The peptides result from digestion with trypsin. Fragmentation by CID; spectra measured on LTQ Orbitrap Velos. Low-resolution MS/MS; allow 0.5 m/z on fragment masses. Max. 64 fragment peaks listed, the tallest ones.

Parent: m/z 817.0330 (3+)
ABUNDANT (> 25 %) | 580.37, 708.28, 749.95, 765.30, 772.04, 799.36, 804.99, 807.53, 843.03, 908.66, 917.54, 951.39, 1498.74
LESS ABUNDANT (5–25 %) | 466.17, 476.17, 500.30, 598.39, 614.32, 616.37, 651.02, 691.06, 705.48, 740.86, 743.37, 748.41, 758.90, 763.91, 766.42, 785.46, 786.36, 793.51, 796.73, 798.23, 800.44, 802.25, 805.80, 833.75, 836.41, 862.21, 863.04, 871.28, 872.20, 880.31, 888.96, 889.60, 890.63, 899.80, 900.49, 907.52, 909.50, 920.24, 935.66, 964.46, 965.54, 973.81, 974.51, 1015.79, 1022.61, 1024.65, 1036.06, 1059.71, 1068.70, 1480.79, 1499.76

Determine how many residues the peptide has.
The peptide is 26 residues long.

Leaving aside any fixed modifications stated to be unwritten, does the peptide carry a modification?
Yes. Modification list: oxidation on M24.

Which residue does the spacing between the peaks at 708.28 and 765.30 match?
The peaks are 57.02 apart, matching glycine (G) with residue mass 57.02.

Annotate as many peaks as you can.
m/z 466.17: y4
m/z 476.17: y9 2+
m/z 580.37: y5
m/z 598.39: b7-H2O
m/z 616.37: b7
m/z 705.48: b16-H2O 2+
m/z 708.28: y7
m/z 740.86: b17-H2O 2+
m/z 743.37: y15 2+
m/z 749.95: b17 2+
m/z 765.30: y8
m/z 766.42: y8 isotope
m/z 772.04: y16 2+
m/z 807.53: y17 2+
m/z 836.41: b9
m/z 843.03: b18 2+
m/z 871.28: b19 2+
m/z 888.96: y18 2+
m/z 899.80: b20 2+
m/z 907.52: b10
m/z 917.54: y19 2+
m/z 935.66: b21 2+
m/z 951.39: y9
m/z 964.46: b11
m/z 973.81: y20 2+
m/z 1022.61: y10
m/z 1024.65: y21 2+
m/z 1036.06: b23 2+
m/z 1498.74: b17
m/z 1499.76: b17 isotope

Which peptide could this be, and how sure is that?
GVASSTLGYAGGDGSFAWGGANSM[+15.9949]GR (99%)

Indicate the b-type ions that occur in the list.
b7, b9, b10, b11, b17, b18, b19, b20, b21 and b23.